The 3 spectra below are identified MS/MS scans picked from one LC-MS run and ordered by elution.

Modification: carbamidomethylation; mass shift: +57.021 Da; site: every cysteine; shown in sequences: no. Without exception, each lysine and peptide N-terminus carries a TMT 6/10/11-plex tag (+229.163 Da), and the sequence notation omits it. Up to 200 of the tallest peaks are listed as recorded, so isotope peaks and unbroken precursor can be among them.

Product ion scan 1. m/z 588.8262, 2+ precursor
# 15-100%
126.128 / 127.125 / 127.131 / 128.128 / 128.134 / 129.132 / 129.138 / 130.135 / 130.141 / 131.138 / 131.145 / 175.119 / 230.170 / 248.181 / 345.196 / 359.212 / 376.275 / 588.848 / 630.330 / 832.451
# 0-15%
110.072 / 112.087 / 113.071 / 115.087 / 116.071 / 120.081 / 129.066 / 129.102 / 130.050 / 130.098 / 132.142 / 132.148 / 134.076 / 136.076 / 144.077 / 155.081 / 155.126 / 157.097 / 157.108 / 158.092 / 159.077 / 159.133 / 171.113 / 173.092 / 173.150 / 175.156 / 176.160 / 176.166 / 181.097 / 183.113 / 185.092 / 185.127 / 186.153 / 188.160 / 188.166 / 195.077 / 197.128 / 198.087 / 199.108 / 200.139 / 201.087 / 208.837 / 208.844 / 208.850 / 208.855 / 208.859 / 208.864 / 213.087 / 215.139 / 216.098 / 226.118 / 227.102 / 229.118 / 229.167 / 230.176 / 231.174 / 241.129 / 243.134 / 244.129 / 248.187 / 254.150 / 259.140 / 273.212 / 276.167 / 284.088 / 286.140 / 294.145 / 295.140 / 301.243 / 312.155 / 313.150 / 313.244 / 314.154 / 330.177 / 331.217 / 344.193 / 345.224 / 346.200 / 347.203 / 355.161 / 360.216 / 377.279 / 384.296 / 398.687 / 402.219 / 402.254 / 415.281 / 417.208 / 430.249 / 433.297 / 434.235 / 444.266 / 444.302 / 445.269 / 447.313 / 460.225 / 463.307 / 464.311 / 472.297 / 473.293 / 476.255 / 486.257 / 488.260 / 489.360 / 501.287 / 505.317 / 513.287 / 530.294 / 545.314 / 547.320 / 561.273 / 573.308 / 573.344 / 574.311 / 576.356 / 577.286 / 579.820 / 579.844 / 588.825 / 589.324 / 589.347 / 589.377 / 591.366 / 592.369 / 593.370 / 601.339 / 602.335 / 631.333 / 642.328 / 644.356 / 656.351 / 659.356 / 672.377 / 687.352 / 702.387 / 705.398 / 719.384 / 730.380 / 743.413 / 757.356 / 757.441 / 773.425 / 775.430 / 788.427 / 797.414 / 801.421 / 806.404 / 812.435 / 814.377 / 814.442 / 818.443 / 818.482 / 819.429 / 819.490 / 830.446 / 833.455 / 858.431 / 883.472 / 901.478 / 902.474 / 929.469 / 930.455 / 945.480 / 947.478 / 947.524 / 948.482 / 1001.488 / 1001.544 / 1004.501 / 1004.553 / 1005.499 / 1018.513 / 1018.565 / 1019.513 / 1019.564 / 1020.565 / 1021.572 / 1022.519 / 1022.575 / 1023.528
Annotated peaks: 126.128 is tag reporter | 230.170 is whole tag | 129.132 is tag reporter | 128.134 is tag reporter | 129.138 is tag reporter | 130.135 is tag reporter | 127.131 is tag reporter | 128.128 is tag reporter | 127.125 is tag reporter | 131.138 is tag reporter | 130.141 is tag reporter | 131.145 is tag reporter | 832.451 is y8 | 345.196 is b1 | 175.119 is y1 | 630.330 is b4 | 588.825 is prec++ | 547.320 is y5 | 158.092 is y1-NH3 | 833.455 is y8 isotope | 501.287 is b3 | 259.140 is y2-NH3 | 830.446 is b6 | 112.087 is immonium R-NH3 | 743.413 is b5 | 812.435 is b6-H2O | 286.140 is int. GVE | 231.174 is whole tag isotope | 901.478 is b7 | 602.335 is a4 | 473.293 is a3 | 814.442 is y8-H2O | 330.177 is y3-NH3 | 402.219 is b2 | 434.235 is y4 | 132.148 is tag reporter isotope | 132.142 is tag reporter isotope | 589.324 is prec++ isotope | 417.208 is y4-NH3 | 276.167 is y2 | 157.108 is y1-H2O | 579.820 is prec-H2O++ | 347.203 is y3 | 346.200 is b1 isotope | 902.474 is b7 isotope | 883.472 is b7-H2O | 631.333 is b4 isotope | 530.294 is y5-NH3 | 775.430 is y7
First choice: N[Deamidated]GVELSATR
Chance of being right: 99%
Explained intensity: 64%
Bond coverage: 8 of 8
Organism: Homo sapiens

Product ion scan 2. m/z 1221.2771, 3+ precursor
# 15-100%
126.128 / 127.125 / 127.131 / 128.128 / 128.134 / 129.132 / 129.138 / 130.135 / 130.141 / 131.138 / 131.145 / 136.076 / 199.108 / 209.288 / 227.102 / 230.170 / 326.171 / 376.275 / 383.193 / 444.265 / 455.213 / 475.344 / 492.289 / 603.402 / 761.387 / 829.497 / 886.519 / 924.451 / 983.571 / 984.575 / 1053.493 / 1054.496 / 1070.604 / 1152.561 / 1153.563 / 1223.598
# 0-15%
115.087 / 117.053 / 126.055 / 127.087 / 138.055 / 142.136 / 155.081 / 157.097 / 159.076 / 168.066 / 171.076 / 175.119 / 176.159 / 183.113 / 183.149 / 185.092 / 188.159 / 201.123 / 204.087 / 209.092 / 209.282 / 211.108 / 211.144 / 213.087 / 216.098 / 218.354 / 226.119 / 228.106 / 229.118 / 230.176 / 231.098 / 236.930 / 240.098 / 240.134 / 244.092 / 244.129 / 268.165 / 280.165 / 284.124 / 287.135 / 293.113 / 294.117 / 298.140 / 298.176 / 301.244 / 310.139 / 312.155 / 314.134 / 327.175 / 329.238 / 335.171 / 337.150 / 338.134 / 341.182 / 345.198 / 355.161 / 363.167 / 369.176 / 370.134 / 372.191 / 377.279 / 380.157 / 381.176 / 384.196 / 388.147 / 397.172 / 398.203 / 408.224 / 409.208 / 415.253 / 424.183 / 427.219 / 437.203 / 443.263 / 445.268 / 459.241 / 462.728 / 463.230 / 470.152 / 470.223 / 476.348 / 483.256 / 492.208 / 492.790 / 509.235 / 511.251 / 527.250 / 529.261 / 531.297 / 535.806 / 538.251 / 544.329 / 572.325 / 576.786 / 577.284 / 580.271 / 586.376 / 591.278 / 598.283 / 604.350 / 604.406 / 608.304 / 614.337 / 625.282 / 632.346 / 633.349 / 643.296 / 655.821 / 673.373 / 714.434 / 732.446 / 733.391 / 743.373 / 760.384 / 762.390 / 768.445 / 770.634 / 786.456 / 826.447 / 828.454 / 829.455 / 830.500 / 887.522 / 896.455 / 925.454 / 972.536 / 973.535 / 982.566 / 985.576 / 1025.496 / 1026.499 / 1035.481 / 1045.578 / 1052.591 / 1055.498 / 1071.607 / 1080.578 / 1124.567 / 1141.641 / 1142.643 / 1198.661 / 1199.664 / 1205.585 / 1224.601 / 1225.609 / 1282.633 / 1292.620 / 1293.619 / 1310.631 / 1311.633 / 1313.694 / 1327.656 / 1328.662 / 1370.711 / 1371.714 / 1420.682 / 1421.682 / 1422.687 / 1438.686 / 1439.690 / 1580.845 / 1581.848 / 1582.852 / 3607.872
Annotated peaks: 983.571 is y7 | 1053.493 is b7 | 227.102 is int. PE | 376.275 is y1 | 761.387 is b5 | 1152.561 is b8 | 475.344 is y2 | 984.575 is y7 isotope | 1054.496 is b7 isotope | 924.451 is b6 | 829.497 is y5 | 230.170 is whole tag | 326.171 is int. PEV | 444.265 is b2 | 131.145 is tag reporter | 1223.598 is b9 | 603.402 is y3 | 886.519 is y6 | 136.076 is immonium Y | 128.134 is tag reporter | 492.289 is y7++ | 129.138 is tag reporter | 130.135 is tag reporter | 128.128 is tag reporter | 199.108 is int. PE-CO | 129.132 is tag reporter | 131.138 is tag reporter | 1070.604 is y8 | 127.131 is tag reporter | 127.125 is tag reporter | 455.213 is int. PEVE | 126.128 is tag reporter | 1153.563 is b8 isotope | 130.141 is tag reporter | 383.193 is int. PLGD | 762.390 is b5 isotope | 1292.620 is b10-H2O | 183.149 is int. PL-CO | 1198.661 is y10 | 632.346 is b4 | 1438.686 is b11 | 293.113 is int. EY | 1025.496 is a7 | 381.176 is int. PGPE | 1224.601 is b9 isotope | 925.454 is b6 isotope | 1420.682 is b11-H2O | 733.391 is y13-H2O++ | 201.123 is int. EV-CO | 586.376 is y3-NH3 | 355.161 is int. QPE | 830.500 is y5 isotope | 1199.664 is y10 isotope | 509.235 is int. PGPEQ | 1071.607 is y8 isotope | 732.446 is y4 | 1439.690 is b11 isotope | 1580.845 is y14 | 329.238 is b1 | 155.081 is int. PG | 216.098 is int. SQ | 492.790 is y7++ isotope | 887.522 is y6 isotope | 1310.631 is b10 | 1370.711 is y12 | 1421.682 is b11-H2O isotope | 608.304 is int. PGPEQV | 1055.498 is b7 2nd isotope | 896.455 is a6 | 301.244 is a1 | 229.118 is int. EV | 377.279 is y1 isotope | 535.806 is y8++ | 298.176 is int. SPL | 1293.619 is b10-H2O isotope | 1311.633 is b10 isotope | 604.406 is y3 isotope | 185.092 is int. SP | 1581.848 is y14 isotope | 985.576 is y7 2nd isotope | 604.350 is a4 | 415.253 is y5++ | 211.144 is int. PL | 1141.641 is y9 | 1035.481 is b7-H2O | 1052.591 is y8-H2O | 127.087 is int. PG-CO | 445.268 is b2 isotope | 159.076 is int. AS | 633.349 is b4 isotope | 284.124 is int. GPE | 1026.499 is a7 isotope | 531.297 is b3 | 157.097 is int. SP-CO | 743.373 is b5-H2O | 209.092 is int. PE-H2O | 280.165 is int. SPL-H2O | 211.108 is int. EV-H2O | 268.165 is int. PLG | 337.150 is int. QPE-H2O | 1282.633 is a10 | 213.087 is int. TE-H2O | 714.434 is y4-H2O | 511.251 is int. PLGDGA | 476.348 is y2 isotope | 1371.714 is y12 isotope | 1124.567 is a8 | 1142.643 is y9 isotope | 384.196 is int. PLGD isotope | 1422.687 is b11-H2O 2nd isotope | 327.175 is int. PEV isotope | 1313.694 is y11 | 1205.585 is b9-H2O | 287.135 is int. ASQ | 1582.852 is y14 2nd isotope | 614.337 is b4-H2O | 226.119 is int. QP | 1225.609 is b9 2nd isotope | 643.296 is int. PEVETS | 228.106 is int. PE isotope | 244.092 is int. DGA | 294.117 is int. EY isotope | 231.098 is int. TE
First choice: VDSTEYEVASQPEVETSPLGDGASPGPEQVK isolated at M+1
Chance of being right: 99%
Explained intensity: 84%
Bond coverage: 24 of 30
Organism: Homo sapiens

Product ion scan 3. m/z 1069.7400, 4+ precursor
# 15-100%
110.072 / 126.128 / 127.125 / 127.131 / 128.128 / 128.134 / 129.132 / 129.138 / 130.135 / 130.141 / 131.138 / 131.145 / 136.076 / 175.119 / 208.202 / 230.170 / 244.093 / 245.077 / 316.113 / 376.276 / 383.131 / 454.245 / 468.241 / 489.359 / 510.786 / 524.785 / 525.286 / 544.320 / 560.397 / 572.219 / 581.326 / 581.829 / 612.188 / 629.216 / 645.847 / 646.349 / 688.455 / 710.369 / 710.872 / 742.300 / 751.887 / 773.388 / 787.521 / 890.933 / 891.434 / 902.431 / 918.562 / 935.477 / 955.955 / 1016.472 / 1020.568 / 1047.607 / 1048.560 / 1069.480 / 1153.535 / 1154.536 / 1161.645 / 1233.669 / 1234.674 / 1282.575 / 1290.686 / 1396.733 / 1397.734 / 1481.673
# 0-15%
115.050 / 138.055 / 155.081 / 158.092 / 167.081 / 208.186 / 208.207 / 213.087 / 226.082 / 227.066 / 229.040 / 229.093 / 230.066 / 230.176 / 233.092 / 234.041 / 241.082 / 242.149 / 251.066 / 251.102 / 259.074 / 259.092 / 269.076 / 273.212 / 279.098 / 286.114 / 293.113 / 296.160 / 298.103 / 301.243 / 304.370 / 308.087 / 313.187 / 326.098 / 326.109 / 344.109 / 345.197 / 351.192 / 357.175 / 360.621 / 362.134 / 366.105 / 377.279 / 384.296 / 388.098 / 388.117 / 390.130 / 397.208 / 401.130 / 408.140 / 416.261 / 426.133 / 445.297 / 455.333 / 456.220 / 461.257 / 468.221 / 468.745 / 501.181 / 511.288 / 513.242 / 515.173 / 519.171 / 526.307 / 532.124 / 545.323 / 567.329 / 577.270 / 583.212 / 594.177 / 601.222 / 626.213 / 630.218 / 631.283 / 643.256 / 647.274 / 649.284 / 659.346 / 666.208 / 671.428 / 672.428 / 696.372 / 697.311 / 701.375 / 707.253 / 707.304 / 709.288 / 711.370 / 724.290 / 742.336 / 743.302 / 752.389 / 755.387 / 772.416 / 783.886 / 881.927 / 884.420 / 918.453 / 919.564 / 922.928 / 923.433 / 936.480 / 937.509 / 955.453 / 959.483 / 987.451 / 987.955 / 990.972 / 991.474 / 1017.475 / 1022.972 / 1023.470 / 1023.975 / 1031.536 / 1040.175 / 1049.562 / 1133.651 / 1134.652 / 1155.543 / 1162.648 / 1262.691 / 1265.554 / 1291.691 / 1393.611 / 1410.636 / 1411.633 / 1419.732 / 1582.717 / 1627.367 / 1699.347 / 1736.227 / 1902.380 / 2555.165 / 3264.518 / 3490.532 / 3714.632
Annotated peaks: 524.785 is b7++ | 131.145 is tag reporter | 710.369 is b10++ | 230.170 is whole tag | 136.076 is immonium Y | 126.128 is tag reporter | 645.847 is b9++ | 544.320 is y4 | 129.138 is tag reporter | 1016.472 is y8 | 581.326 is b8++ | 131.138 is tag reporter | 1048.560 is b7 | 129.132 is tag reporter | 710.872 is b10++ isotope | 935.477 is b6 | 1069.480 is prec++++ | 175.119 is y1 | 130.135 is tag reporter | 1153.535 is y9 | 127.125 is tag reporter | 128.134 is tag reporter | 128.128 is tag reporter | 130.141 is tag reporter | 127.131 is tag reporter | 902.431 is y7 | 1161.645 is b8 | 1020.568 is a7 | 646.349 is b9++ isotope | 581.829 is b8++ isotope | 1282.575 is y10 | 1290.686 is b9 | 110.072 is immonium H | 316.113 is int. DEA | 773.388 is y6 | 468.241 is b6++ | 1481.673 is y12 | 1154.536 is y9 isotope | 525.286 is b7++ isotope | 1023.470 is b15++ isotope | 1049.562 is b7 isotope | 918.453 is b6-NH3 | 351.192 is b4++ | 1419.732 is b10 | 545.323 is y4 isotope | 1162.648 is b8 isotope | 922.928 is b13++ | 1133.651 is a8 | 1031.536 is b7-NH3 | 711.370 is b10++ 2nd isotope | 923.433 is b13++ isotope | 936.480 is b6 isotope | 345.197 is b1 | 1291.691 is b9 isotope | 701.375 is b4 | 772.416 is b5 | 298.103 is int. DEA-H2O | 1155.543 is y9 2nd isotope | 987.451 is b14++ | 783.886 is b11++ | 1134.652 is a8 isotope | 426.133 is int. M[Oxidation]YD | 1023.975 is b15++ 2nd isotope | 468.745 is b6++ isotope | 1410.636 is y11 | 1022.972 is b15++ | 158.092 is y1-NH3 | 1262.691 is a9 | 1411.633 is y11 isotope | 416.261 is y3 | 1017.475 is y8 isotope | 1582.717 is y13 | 755.387 is b5-NH3 | 1393.611 is y11-NH3 | 659.346 is y5 | 577.270 is y9++ | 1265.554 is y10-NH3 | 313.187 is int. AIQ | 987.955 is b14++ isotope | 526.307 is y4-H2O | 697.311 is y11-NH3++ | 242.149 is b2-H2O++ | 390.130 is int. YDE-H2O | 408.140 is int. YDE | 357.175 is int. IQD | 884.420 is y7-H2O
First choice: DRAEAYLIEEM[Oxidation]YDEAIQDYETAQEHNENDQQIR isolated at M+1
Chance of being right: 98%
Explained intensity: 52%
Bond coverage: 24 of 32
Organism: Homo sapiens

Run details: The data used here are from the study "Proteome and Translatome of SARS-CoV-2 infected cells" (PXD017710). The material is from Homo sapiens. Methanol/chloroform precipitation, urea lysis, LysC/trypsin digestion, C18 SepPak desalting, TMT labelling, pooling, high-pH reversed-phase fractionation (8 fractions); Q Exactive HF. Experimental condition: run type: fraction series; material: cells; fraction: 1. Protein cleavage by trypsin. Instrument used: Q Exactive HF. Fragmentation used: HCD.